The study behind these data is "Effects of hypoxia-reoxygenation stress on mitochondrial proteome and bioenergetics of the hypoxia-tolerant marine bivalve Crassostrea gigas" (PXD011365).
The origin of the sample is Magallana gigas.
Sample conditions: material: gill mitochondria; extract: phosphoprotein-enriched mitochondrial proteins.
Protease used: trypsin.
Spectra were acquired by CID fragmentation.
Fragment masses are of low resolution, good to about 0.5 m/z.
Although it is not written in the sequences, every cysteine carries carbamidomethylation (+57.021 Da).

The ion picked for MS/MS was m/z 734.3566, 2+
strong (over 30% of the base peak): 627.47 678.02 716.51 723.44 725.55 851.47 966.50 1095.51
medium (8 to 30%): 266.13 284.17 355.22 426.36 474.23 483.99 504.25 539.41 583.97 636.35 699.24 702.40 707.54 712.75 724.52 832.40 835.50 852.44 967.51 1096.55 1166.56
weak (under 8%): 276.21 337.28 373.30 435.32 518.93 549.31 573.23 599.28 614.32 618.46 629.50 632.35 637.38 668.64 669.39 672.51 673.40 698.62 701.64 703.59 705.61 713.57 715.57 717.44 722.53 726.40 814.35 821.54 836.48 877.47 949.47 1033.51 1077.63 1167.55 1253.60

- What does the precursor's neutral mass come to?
  It comes to 1466.699 Da, via (m/z − 1.00728) × 2.

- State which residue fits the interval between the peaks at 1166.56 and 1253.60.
  The observed gap, 87.04, agrees with the residue mass of serine (S), 87.03.

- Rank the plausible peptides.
  [Acetyl]-ATSAEDKSSNFLR
ID confidence: 0.99

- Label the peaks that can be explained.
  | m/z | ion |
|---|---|
| 284.17 | b3-H2O |
| 355.22 | b4-H2O |
| 426.36 | y7²⁺ |
| 435.32 | y3 |
| 474.23 | a5 |
| 483.99 | y8²⁺ |
| 539.41 | y9-H2O²⁺ |
| 549.31 | y4 |
| 583.97 | y10²⁺ |
| 599.28 | b6-H2O |
| 627.47 | y11²⁺ |
| 636.35 | y5 |
| 637.38 | y5 13C |
| 678.02 | y12²⁺ |
| 723.44 | y6 |
| 724.52 | y6 13C |
| 725.55 | precursor-H2O²⁺ |
| 814.35 | b8-H2O |
| 832.40 | b8 |
| 851.47 | y7 |
| 852.44 | y7 13C |
| 949.47 | y8-NH3 |
| 966.50 | y8 |
| 967.51 | y8 13C |
| 1033.51 | b10 |
| 1077.63 | y9-H2O |
| 1095.51 | y9 |
| 1096.55 | y9 13C |
| 1166.56 | y10 |
| 1167.55 | y10 13C |
| 1253.60 | y11 |

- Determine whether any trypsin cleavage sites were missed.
  Cleavage was missed after K7, for a total of 1.

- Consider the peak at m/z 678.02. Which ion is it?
  m/z 678.02 corresponds to y12²⁺, i.e. the last 12 residues (TSAEDKSSNFLR), charge 2+.

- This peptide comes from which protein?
  EF-hand domain-containing protein (A0A8W8KBP2), residues 25 to 37 (other genes whose proteins hold it: 3).